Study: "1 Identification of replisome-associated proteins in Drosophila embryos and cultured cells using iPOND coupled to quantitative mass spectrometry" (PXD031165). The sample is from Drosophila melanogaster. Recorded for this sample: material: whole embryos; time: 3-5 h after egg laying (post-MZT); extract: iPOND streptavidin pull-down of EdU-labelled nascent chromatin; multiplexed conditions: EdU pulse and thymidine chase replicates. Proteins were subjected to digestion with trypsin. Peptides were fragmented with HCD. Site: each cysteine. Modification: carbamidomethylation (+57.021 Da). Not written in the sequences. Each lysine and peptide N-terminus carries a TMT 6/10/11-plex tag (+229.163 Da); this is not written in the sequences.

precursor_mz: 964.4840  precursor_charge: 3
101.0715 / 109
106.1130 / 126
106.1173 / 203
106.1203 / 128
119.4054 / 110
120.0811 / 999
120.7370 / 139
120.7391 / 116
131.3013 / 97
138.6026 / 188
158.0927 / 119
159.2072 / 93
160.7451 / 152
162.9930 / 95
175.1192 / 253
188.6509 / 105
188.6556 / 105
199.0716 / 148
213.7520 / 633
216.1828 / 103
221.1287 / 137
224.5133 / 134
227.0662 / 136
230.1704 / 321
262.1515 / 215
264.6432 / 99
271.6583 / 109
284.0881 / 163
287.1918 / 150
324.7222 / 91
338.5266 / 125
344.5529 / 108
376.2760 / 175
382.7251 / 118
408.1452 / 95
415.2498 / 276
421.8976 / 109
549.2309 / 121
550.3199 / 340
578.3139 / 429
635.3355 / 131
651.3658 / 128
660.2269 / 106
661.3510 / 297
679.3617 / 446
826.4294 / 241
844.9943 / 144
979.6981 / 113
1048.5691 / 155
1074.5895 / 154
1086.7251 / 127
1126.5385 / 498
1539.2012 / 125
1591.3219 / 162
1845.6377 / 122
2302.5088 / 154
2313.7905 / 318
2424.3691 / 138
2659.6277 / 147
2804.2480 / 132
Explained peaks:
- 175.1192: y1+
- 262.1515: y2+
- 1074.5895: y10+
- 287.1918: b1+
- 415.2498: b3+
- 578.3139: b4+
- 679.3617: b5+
- 826.4294: b6+
- 1126.5385: b9+
- 158.0927: y1-NH3+
- 661.3510: b5-H2O+
- 550.3199: a4+
- 651.3658: a5+
- 101.0715: Imm-Q
- 120.0811: Imm-F
- 230.1704: cleaved tag
Best candidate: GAGYTFGQDISETFNNTNGLTLVSR
Match probability: 90%
PTMs: only the fixed ones | Precursor error: +0.1 ppm | Bond coverage: 9 of 24 | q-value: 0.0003 | Organism: Drosophila melanogaster | Order taken from the database: A2-G3, G7-D9, I10-N15, N16-V23